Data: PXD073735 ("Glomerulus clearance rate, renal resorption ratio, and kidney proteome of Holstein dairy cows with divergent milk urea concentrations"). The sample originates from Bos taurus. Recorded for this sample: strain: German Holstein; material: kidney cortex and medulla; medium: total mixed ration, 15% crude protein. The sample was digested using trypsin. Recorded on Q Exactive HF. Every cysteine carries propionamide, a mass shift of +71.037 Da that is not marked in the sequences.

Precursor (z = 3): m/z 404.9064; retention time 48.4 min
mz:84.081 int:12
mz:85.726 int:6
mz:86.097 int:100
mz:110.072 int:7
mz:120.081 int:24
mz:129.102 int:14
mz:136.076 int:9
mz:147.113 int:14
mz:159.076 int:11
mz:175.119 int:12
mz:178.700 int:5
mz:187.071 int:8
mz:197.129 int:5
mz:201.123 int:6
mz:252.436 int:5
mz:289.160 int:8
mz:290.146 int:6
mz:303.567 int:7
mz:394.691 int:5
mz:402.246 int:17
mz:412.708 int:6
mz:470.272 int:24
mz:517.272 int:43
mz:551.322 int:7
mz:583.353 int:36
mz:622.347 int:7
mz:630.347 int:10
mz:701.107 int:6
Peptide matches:
1) LRAELLDLNR, very strong
Error: -1.0 ppm
Explained intensity: 57%
Backbone bonds with an ion: 6 of 9
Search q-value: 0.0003
Protein match: Myosis regulating glycosidase (MYORG, A0A3Q1LLJ8)
Residues: 128-137
Organism: Bos taurus
Fragment assignments:
86.097,L/I immonium
175.119,y1
289.160,y2
402.246,y3
470.272,b4
517.272,y4
583.353,b5